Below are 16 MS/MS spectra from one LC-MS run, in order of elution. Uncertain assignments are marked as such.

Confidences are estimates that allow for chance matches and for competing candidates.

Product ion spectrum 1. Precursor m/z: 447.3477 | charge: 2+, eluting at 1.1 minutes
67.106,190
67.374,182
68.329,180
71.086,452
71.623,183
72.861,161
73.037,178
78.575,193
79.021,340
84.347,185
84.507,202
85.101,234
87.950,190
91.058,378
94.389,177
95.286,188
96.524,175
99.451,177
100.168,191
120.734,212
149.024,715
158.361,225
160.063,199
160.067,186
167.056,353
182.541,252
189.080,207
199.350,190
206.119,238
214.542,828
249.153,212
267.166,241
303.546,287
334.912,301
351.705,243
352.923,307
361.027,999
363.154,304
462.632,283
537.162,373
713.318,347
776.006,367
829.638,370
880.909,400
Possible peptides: no confident match

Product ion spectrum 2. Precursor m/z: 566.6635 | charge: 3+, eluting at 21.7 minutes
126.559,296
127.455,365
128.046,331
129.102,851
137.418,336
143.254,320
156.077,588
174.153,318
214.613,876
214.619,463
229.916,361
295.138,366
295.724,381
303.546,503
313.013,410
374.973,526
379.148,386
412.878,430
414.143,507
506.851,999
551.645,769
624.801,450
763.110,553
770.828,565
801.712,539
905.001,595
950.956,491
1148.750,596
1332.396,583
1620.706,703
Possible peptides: no peptide assigned

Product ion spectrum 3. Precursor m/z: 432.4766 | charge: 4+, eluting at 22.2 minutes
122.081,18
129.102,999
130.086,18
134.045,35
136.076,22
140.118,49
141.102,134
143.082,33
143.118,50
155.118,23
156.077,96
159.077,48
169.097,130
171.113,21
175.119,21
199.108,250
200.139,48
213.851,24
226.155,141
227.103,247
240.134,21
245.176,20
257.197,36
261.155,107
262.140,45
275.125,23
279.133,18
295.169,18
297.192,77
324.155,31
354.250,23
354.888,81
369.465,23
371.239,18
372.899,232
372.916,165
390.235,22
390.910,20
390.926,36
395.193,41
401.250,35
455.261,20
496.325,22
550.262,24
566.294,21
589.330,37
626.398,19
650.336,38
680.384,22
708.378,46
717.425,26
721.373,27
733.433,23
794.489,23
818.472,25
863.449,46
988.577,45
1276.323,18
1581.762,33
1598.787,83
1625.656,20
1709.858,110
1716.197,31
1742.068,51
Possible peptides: no reliable match

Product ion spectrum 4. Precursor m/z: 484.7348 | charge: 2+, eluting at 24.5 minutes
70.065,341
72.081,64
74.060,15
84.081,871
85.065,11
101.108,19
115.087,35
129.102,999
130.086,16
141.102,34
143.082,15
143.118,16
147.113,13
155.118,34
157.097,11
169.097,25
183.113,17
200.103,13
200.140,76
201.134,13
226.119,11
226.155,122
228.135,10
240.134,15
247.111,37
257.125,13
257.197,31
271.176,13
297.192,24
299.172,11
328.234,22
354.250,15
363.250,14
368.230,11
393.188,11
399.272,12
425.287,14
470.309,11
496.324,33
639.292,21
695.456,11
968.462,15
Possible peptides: unidentified

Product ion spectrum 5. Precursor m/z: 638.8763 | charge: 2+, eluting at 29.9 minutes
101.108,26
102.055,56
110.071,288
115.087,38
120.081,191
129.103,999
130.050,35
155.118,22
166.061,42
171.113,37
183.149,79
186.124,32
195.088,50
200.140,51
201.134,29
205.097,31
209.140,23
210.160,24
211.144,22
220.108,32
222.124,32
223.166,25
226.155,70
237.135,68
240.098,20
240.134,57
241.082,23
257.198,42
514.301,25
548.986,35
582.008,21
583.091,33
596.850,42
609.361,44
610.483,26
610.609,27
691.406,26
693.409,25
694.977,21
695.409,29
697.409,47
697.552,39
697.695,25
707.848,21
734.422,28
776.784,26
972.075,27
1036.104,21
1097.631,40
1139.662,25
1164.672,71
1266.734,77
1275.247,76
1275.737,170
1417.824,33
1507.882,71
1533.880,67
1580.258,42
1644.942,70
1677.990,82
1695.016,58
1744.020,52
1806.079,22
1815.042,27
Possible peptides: no reliable match

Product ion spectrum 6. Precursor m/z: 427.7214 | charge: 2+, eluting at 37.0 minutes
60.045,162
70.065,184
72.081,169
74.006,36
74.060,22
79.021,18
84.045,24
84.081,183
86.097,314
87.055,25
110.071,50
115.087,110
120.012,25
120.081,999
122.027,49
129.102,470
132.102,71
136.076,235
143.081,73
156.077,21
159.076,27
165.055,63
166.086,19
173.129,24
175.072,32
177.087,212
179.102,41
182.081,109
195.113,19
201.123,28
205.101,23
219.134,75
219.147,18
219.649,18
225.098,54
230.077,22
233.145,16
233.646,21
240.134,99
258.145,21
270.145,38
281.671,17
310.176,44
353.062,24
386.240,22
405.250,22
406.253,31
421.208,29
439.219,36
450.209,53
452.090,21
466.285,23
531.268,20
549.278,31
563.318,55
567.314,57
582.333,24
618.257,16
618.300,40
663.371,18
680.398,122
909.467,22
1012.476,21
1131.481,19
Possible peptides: not identified

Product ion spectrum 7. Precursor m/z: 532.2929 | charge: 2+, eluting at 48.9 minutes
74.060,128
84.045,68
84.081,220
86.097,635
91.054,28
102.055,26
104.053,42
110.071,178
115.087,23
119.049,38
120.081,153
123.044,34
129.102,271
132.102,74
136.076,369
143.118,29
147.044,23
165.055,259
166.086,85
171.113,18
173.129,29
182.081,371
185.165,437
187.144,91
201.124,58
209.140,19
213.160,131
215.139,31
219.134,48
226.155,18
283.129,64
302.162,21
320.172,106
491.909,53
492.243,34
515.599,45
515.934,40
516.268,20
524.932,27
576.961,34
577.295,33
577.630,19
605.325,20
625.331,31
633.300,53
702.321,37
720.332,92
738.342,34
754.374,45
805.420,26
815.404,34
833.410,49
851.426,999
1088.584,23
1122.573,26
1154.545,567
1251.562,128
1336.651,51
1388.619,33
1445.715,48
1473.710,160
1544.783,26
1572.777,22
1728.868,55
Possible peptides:
1) VLPERYSSL (strong, 90%)
Mods: none | Calculated mass: 1062.5710 Da | Intensity explained: 46% | Residues the ladder does not order: V1-L2, R5-S7
Interpreted peaks: y1 (132.102) | y2 (219.134) | y5 (625.331) | y6 (754.374) | y7 (851.426) | b2 (213.160) | y2-H2O (201.124) | y7-H2O (833.410) | a2 (185.165) | internal RY (320.172) | internal PERYS (633.300) | internal PERYSS (720.332) | immonium E-H2O (84.045) | immonium L/I (86.097) | immonium E (102.055) | immonium Y (136.076)

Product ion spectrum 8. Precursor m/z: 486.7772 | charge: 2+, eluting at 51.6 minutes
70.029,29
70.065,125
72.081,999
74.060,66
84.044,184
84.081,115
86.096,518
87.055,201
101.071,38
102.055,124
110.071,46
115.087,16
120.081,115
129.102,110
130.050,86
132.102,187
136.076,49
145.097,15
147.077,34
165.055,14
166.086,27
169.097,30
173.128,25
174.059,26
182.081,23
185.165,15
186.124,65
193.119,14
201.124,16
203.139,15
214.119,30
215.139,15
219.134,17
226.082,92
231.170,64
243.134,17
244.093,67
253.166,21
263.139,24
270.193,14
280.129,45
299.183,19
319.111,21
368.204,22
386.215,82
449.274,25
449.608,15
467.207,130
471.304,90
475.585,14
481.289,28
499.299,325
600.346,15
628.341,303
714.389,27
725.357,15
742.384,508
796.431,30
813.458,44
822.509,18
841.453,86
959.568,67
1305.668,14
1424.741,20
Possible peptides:
1) RAASIENVL (strong, 95%)
Mods: none | Calculated mass: 971.5400 Da | Intensity explained: 74% | Residues the ladder does not order: R1-A3
Interpreted peaks: y1 (132.102) | y2 (231.170) | b3 (299.183) | b4 (386.215) | b5 (499.299) | b6 (628.341) | b7 (742.384) | b8 (841.453) | b4-H2O (368.204) | b5-H2O (481.289) | b7-NH3 (725.357) | a5 (471.304) | a6 (600.346) | a7 (714.389) | a8 (813.458) | internal SI-CO (173.128) | internal NV-CO (186.124) | internal SI (201.124) | internal NV (214.119) | internal IE-CO (215.139) | internal EN-H2O (226.082) | internal IE (243.134) | internal EN (244.093) | immonium V (72.081) | immonium E-H2O (84.044) | immonium L/I (86.096) | immonium N (87.055) | immonium E (102.055)

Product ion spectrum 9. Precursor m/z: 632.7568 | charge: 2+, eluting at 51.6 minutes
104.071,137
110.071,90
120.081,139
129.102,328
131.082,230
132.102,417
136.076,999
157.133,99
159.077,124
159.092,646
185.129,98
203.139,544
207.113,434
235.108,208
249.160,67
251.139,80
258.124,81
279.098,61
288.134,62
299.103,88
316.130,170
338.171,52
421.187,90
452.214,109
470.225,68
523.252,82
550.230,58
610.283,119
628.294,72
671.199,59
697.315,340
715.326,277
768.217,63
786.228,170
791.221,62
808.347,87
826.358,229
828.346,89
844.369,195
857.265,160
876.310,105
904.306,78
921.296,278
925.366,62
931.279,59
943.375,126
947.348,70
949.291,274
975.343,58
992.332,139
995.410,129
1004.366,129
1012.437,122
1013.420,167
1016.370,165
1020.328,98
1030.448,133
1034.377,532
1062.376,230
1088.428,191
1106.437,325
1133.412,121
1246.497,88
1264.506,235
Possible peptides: not identified

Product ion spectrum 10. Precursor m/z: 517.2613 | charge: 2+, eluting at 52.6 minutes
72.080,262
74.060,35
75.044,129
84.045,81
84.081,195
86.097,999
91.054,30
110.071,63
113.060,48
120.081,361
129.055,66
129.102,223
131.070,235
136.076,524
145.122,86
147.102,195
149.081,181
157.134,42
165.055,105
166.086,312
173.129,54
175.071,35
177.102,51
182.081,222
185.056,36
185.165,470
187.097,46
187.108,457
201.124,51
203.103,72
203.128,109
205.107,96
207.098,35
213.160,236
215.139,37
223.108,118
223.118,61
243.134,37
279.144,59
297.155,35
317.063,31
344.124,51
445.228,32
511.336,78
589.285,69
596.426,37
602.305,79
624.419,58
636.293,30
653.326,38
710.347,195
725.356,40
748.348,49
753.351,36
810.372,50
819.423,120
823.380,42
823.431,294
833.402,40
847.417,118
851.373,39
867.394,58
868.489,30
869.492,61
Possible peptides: no confident match

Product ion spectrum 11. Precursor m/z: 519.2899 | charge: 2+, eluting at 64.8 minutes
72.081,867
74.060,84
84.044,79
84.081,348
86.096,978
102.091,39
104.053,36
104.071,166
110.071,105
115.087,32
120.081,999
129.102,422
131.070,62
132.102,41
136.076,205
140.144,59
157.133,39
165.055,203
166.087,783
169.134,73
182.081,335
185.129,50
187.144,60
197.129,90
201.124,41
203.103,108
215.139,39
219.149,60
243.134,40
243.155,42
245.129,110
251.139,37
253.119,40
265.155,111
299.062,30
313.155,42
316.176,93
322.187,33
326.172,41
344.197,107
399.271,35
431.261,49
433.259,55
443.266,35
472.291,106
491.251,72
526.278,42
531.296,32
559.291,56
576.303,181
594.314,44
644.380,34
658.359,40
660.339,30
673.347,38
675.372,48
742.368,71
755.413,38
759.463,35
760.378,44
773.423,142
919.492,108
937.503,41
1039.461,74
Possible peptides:
1) LTKGMLEVF (moderate, 80%)
Interpreted peaks: y1 (166.087) | y2 (265.155) | b2 (215.139) | b5 (531.296) | b6 (644.380) | b7 (773.423) | b2-H2O (197.129) | b7-H2O (755.413) | a2 (187.144) | internal LE (243.134) | immonium V (72.081) | immonium T (74.060) | immonium E-H2O (84.044) | immonium K-NH3 (84.081) | immonium L/I (86.096) | immonium M (104.053) | immonium F (120.081)

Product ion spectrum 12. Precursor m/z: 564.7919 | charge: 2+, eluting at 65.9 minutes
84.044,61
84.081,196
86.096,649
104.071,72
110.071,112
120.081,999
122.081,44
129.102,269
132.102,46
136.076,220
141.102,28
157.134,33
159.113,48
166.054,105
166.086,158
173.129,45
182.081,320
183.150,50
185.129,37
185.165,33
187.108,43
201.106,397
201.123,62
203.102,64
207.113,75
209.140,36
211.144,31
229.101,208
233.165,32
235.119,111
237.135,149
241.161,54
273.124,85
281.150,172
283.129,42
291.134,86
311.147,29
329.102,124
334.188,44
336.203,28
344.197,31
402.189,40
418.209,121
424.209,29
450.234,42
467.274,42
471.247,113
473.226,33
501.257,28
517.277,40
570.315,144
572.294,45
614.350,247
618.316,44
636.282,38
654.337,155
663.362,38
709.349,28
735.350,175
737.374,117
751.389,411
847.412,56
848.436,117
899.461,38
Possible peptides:
1) KNFDMVIVY (weak, 55%)
Interpreted peaks: y1 (182.081) | y2 (281.150) | b5 (636.282) | b6 (735.350) | b7 (848.436) | immonium K-NH3 (84.081) | immonium L/I (86.096) | immonium F (120.081) | immonium Y (136.076)

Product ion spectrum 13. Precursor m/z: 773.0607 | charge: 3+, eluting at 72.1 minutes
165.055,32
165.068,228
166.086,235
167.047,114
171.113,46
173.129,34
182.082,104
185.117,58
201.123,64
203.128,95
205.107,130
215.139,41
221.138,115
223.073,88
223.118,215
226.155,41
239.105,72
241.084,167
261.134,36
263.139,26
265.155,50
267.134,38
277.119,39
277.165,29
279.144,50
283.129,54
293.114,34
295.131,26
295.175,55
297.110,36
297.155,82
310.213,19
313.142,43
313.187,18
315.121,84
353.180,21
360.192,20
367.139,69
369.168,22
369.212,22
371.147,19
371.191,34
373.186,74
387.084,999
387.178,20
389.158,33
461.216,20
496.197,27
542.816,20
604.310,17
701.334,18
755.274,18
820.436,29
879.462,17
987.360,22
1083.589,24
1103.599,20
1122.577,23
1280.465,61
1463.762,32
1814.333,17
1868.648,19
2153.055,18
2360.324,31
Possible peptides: no peptide assigned

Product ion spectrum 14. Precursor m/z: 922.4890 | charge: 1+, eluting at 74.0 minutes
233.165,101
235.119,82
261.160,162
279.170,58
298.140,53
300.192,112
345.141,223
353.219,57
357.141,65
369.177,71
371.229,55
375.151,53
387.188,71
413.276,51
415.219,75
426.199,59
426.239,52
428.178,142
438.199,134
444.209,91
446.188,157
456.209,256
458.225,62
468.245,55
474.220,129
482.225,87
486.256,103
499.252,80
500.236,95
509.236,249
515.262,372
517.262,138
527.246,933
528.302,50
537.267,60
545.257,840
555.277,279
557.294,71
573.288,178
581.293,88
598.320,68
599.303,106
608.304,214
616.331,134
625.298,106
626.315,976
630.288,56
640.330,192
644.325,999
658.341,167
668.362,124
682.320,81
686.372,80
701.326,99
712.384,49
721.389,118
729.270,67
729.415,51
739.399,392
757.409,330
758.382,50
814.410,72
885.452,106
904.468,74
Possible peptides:
1) VASESVALF (strong, 95%)
Mods: none | Calculated mass: 921.4807 Da | Intensity explained: 39% | Residues the ladder does not order: V1-E4
Interpreted peaks: y2 (279.170) | b4 (387.188) | b5 (474.220) | b6 (573.288) | b7 (644.325) | b8 (757.409) | y2-H2O (261.160) | b4-H2O (369.177) | b5-H2O (456.209) | b6-H2O (555.277) | b7-H2O (626.315) | b8-H2O (739.399) | a7 (616.331) | a8 (729.415) | internal SVAL (371.229) | internal ASES (375.151)

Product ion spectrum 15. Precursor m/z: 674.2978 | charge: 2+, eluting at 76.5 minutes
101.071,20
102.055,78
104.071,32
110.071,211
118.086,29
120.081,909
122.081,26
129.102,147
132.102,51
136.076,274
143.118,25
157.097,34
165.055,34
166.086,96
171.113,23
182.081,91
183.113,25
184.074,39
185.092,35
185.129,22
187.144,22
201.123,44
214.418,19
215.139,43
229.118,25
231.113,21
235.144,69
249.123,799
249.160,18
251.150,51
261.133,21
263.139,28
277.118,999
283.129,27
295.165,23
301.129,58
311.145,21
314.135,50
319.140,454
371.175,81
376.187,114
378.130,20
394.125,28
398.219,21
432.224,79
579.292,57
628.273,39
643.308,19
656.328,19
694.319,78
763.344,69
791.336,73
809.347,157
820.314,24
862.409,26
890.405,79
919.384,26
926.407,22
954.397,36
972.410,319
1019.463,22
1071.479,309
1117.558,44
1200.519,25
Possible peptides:
1) FEVYDDFLHY (very strong, 99%)
Mods: none | Calculated mass: 1346.5819 Da | Intensity explained: 80% | Residues the ladder does not order: none
Interpreted peaks: y1 (182.081) | y2 (319.140) | y3 (432.224) | y4 (579.292) | y5 (694.319) | y6 (809.347) | y7 (972.410) | y8 (1071.479) | y9 (1200.519) | b2 (277.118) | b3 (376.187) | y2-H2O (301.129) | y6-H2O (791.336) | y7-H2O (954.397) | a2 (249.123) | internal EV-CO (201.123) | internal EV (229.118) | internal VY-CO (235.144) | internal LH (251.150) | internal VY (263.139) | internal DDF (378.130) | internal YDD (394.125) | internal FLH (398.219) | immonium E (102.055) | immonium H (110.071) | immonium F (120.081) | immonium Y (136.076)

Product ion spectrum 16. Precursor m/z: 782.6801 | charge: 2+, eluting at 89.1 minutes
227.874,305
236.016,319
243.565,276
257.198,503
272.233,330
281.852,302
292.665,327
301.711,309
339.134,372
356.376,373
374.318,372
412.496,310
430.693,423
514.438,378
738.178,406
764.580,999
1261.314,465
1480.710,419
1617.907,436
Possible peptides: no reliable match

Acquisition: The study's record names Homo sapiens and Human immunodeficiency virus 1. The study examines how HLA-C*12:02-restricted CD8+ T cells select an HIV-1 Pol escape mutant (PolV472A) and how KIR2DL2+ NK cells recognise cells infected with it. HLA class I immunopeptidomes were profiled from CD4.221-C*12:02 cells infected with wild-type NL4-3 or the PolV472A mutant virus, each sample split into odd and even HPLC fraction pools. The sample: strain: CD4.221-C*12:02; material: B lymphoblastoid cells; treatment: HIV-1 NL4-3 PolV472A infection; genotype: virus Pol V472A mutant; time: 3 days post infection; extract: HLA class I peptides (W6/32 immunoprecipitation); fraction: even fraction pool. The spectra come from peptides that were not subjected to protease digestion. Instrument of acquisition: Q Exactive HF.